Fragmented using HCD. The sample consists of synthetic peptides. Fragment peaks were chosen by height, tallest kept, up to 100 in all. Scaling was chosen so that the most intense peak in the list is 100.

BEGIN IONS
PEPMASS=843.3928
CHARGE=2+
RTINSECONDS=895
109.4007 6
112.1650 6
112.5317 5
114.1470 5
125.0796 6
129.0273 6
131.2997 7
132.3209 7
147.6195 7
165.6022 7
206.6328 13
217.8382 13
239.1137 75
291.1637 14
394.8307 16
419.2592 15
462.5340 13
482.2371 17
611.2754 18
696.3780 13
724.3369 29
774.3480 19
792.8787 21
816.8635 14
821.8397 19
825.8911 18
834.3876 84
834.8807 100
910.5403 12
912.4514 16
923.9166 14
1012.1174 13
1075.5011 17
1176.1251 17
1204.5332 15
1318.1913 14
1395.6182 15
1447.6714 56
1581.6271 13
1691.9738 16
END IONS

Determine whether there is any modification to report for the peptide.
The answer is no.

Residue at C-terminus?
Residue: lysine (K).

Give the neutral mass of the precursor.
Using (m/z − 1.00728) × 2, the mass is 1684.771 Da.

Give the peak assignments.
291.16 = y3, 419.26 = y4, 696.38 = y6, 912.45 = y8, 1075.50 = y9, 1204.53 = y10, 1447.67 = y13, 724.34 = y13(2+), 792.88 = y14(2+), 239.11 = b2, 482.24 = b5, 611.28 = b6, 774.35 = b7, 1395.62 = b12, 834.39 = precursor-H2O(2+), 834.88 = precursor-NH3(2+)

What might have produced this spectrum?
THSGVEYSEYNKSGK (confidence 0.99)

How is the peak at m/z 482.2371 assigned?
m/z 482.2371 represents b5, namely the first 5 residues (THSGV), charge 1+.